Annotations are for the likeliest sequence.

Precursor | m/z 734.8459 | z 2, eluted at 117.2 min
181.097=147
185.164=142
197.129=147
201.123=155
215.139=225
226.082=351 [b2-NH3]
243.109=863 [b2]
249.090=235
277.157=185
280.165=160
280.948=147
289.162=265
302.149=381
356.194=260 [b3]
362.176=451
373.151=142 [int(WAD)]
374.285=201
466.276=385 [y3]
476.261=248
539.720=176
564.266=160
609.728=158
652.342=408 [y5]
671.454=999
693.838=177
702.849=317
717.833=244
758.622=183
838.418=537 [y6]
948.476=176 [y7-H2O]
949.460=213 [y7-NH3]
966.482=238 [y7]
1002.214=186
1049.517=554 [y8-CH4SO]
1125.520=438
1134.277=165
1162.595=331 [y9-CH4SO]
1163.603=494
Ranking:
1. NQLM[Oxidation]QWADKYR | strong, 90%
PTMs: oxidation on M4
Elemental formula: C64H97N19O19S
Theoretical neutral mass: 1467.6929 Da
Precursor mass error: -10.6 ppm
Backbone bonds with an ion: 6 of 10
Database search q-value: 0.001
From protein: Pyruvate, phosphate dikinase (ppd, Q8KBV0)
Species: Chlorobaculum tepidum
Residues the ladder does not order: N1-Q2, A7-D8, K9-R11

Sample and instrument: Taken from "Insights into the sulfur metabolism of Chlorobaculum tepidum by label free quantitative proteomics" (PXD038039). The sample originates from Chlorobaculum tepidum TLS. Recorded for this sample: material: whole cell lysate; time: 40 hours post incubation. Digested with trypsin. Dissociation method: HCD.